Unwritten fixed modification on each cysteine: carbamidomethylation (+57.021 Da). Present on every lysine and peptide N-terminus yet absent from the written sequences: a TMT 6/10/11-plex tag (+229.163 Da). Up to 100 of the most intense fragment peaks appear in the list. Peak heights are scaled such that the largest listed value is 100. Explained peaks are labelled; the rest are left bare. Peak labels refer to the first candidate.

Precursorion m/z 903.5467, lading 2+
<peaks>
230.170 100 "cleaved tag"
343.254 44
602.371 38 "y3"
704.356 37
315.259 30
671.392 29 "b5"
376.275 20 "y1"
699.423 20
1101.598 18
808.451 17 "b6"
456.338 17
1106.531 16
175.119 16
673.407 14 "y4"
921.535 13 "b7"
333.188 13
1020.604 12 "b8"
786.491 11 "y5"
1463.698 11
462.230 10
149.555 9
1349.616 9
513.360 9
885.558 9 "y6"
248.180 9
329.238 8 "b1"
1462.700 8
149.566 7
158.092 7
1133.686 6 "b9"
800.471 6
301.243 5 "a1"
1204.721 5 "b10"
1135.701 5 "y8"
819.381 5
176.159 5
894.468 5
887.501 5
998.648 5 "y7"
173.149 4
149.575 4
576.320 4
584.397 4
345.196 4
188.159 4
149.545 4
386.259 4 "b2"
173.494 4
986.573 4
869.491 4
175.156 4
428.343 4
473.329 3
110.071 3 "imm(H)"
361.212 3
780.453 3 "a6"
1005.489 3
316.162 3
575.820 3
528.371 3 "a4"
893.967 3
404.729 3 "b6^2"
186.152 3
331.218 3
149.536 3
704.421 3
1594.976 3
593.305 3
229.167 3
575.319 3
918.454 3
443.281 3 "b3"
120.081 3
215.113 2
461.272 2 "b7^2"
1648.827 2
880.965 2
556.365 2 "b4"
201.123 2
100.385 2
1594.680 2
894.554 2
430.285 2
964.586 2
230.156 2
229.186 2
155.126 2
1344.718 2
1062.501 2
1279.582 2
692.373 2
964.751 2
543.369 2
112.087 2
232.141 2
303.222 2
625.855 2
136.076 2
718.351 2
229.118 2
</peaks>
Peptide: VGGLDHLVLAPEK (prob. 0.99)
Share of listed intensity explained: 41%
Cleavages seen: 11 of 12
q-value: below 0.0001
Source protein: Inactive ADP-ribosyltransferase ARH2 (ADPRHL1, A0A4X1U197)
Residues: 40-52
Protein's organism: Sus scrofa
Likely interfering peptide: ILGADTSVDLEETGR (2+, m/z 902.98): y1 = 175.12, y2 = 232.14, y3 = 333.19, b2 = 456.34, y4 = 462.23, b3 = 513.36, b4 = 584.40, b5 = 699.42, y6 = 704.36, b6 = 800.47, y7 = 819.38, b7 = 887.50, y8 = 918.45, b8 = 986.57, y9 = 1005.49, b9 = 1101.60, y10 = 1106.53, y13 = 1349.62, y14 = 1462.70

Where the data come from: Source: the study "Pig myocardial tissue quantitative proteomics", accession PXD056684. The sample was prepared from Sus scrofa domesticus. Experimental condition: strain: Large White; material: myocardial tissue. Protease for the digest: trypsin. Fragment spectra were generated by HCD and measured on Orbitrap Fusion.